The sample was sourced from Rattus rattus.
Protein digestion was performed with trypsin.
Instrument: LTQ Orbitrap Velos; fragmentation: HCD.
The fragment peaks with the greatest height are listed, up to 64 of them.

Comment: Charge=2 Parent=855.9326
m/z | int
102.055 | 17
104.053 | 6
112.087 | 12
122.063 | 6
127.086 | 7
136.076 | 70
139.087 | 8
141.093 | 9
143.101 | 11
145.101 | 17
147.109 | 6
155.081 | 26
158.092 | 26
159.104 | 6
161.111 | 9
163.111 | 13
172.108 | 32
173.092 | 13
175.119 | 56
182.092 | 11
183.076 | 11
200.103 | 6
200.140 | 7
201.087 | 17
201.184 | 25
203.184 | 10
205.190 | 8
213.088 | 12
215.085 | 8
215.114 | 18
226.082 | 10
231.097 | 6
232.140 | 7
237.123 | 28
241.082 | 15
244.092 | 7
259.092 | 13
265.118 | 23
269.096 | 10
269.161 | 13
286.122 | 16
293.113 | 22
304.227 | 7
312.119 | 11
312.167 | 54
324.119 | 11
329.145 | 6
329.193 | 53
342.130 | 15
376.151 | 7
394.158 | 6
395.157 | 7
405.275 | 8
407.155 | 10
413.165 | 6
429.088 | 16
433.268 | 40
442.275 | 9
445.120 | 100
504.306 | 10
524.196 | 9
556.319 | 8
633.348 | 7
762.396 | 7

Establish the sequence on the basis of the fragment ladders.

The precursor ion (m/z 855.9326, charge 2+) has a neutral mass of 1709.851 Da.

y-ion series, C-terminus onward, starting at 19.018 (water plus a proton):
y1 175.119: +156.101 = R
y2 232.140: +57.021 = G
y3 329.193: +97.053 = P
y4 442.275: +113.082 = L/I
y5 556.319: +114.044 = N
What is left from the last y ion to MH+: 1154.54 = a gap, not read here

In the b series, reading runs from the N-terminus and begins at a proton (1.007):
b1 433.268: +432.261 = Q with the terminal +304.21
b2 504.306: +71.038 = A
b3 633.348: +129.042 = E
b4 762.396: +129.048 = E

b 762.396 plus y 556.319 differs from the neutral mass plus two protons by 393.15 = a gap, not read here

From these steps alone: [+304.2054]-QAEE[393.15]NLPGR. Leu and Ile weigh the same, so both are written L.

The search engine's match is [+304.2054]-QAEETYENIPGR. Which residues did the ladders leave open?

393.15: TYE, 393.154 by calculation
Total: 1709.853 Da calculated, 1709.851 Da from the precursor.

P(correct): 99%
Fragment ions:
- Imm-Y, 136.076
- y(1), 175.119
- y(3)-NH3, 312.167
- y(3), 329.193
- b(1), 433.268
- y(1)-NH3, 158.092
- y(2)-NH3, 215.114
- Imm-E, 102.055
- Imm-R-NH3, 112.087
- int YEN, 407.155
- b(2), 504.306
- y(4), 442.275
- y(5), 556.319
- a(1), 405.275
- b(4), 762.396
- b(3), 633.348
- int ETY-H2O, 376.151
- y(2), 232.140
- int ETY, 394.158